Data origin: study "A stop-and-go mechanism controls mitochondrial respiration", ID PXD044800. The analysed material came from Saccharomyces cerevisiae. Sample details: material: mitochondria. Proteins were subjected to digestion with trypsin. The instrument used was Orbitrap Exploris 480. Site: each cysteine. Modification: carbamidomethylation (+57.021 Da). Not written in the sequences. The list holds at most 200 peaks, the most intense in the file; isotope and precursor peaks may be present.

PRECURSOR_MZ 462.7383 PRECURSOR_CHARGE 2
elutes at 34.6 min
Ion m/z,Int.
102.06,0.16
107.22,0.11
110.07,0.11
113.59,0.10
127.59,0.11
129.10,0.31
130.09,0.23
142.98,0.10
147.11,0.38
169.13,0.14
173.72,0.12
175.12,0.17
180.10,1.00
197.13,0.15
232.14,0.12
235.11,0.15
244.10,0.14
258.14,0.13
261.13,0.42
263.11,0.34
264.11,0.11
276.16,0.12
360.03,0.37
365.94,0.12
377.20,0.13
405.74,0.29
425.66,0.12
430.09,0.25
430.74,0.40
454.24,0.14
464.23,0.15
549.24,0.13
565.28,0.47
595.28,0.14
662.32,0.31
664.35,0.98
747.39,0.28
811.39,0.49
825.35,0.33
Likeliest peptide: LM(+15.99)VTSTEK
Estimated probability: 99%
Modifications: oxidation on M2
Calculated mass: 923.4634 Da
Precursor mass error: -1.4 ppm
Matched intensity: 47%
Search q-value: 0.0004
Protein match: Malonyl CoA-acyl carrier protein transacylase, mitochondrial (MCT1, Q12283)
Order not fixed by the main ion series: T4-S5
Fragment assignments: 664.35 [y6], 811.39 [y7], 565.28 [y5], 261.13 [b2], 430.74 [precursor-CH4SO++], 147.11 [y1], 129.10 [y1-H2O], 747.39 [y7-CH4SO], 130.09 [y1-NH3], 102.06 [E immonium], 197.13 [b2-CH4SO], 377.20 [y3], 258.14 [y2-H2O], 276.16 [y2]